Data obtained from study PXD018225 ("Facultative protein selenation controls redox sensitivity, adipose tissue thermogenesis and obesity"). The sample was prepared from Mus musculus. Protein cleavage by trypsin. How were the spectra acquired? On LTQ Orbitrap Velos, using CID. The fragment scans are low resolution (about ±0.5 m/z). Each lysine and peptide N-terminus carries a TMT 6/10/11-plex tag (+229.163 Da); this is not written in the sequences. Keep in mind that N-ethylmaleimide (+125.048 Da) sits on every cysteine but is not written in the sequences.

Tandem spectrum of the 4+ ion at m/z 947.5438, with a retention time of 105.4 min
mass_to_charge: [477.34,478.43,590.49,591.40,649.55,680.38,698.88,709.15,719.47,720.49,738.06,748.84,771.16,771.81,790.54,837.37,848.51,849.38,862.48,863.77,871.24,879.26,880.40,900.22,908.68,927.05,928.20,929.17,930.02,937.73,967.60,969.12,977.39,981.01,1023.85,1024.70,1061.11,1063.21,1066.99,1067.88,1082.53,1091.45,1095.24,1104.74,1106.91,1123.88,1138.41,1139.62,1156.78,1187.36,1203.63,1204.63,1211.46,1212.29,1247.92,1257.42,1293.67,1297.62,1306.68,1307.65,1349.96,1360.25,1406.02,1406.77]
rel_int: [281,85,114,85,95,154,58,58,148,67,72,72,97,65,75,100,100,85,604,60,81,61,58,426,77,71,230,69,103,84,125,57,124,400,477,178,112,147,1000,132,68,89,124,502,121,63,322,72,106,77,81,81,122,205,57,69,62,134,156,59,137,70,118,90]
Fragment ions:
mz,ion
477.34,y2
478.43,y2 iso1
590.49,y3
649.55,b6++
698.88,b7++
719.47,y4
720.49,y4 iso1
848.51,y5
862.48,b16+++
900.22,b17+++
928.20,b11++
937.73,b18+++
977.39,y6
981.01,b19+++
1023.85,b20+++
1066.99,b21+++
1104.74,b22+++
1106.91,b12++
1203.63,y8
1297.62,b6
1406.02,b18++
ID: KLQIQCVVEDDKVGTDLLEEEITK
Probability correct: 0.99
PTMs: only the fixed ones
Bond coverage: 11 of 23
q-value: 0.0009
Taxon: Mus musculus
Order taken from the database: K1-C6, V8-D11, V13-D16, T23-K24